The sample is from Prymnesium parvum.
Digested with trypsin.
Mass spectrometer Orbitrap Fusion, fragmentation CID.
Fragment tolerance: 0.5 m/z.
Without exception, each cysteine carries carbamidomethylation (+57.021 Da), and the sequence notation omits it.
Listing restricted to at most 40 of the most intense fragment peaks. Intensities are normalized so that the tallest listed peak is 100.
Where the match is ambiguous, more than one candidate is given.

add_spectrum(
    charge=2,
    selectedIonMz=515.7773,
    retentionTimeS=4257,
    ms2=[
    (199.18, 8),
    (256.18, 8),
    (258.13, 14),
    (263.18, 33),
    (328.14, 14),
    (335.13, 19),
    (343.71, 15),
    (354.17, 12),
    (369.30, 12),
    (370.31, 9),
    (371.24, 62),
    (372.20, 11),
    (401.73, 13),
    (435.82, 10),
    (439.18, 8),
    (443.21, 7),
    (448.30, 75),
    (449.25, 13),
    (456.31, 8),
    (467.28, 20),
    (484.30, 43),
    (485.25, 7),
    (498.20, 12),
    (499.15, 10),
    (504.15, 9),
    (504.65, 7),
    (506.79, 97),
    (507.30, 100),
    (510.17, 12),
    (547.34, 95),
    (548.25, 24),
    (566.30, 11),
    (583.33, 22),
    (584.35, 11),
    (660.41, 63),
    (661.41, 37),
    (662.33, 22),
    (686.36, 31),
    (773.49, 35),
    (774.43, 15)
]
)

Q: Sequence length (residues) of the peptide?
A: 8 amino acid residues.

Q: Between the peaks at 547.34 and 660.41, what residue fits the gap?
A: Spacing 113.07 -> leucine or isoleucine (L/I), residue mass 113.08.

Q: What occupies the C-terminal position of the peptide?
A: R, that is, arginine.

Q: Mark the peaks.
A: y2 = 335.13, y3 = 448.30, y4 = 547.34, y5 = 660.41, y6 = 773.49, y7 2+ = 435.82, b2 = 258.13, b3 = 371.24, b4 = 484.30, b5 = 583.33, a4 = 456.31, prec-H2O 2+ = 506.79, b3 isotope = 372.20, y3 isotope = 449.25, b4 isotope = 485.25, y4 isotope = 548.25, b5 isotope = 584.35, y6 isotope = 774.43

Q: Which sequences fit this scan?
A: {"CPILVLCR": "99%"}

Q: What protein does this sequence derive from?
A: Pyruvate kinase (AB1Y20_006567, A0AB34IXT3), residues 456 to 463.

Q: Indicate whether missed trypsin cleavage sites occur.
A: No.

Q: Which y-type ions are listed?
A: y2, y3, y4, y5, y6 and y7.

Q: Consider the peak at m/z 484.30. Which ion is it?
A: mz=484.30; ion=b4; description=the first 4 residues (CPIL), charge 1+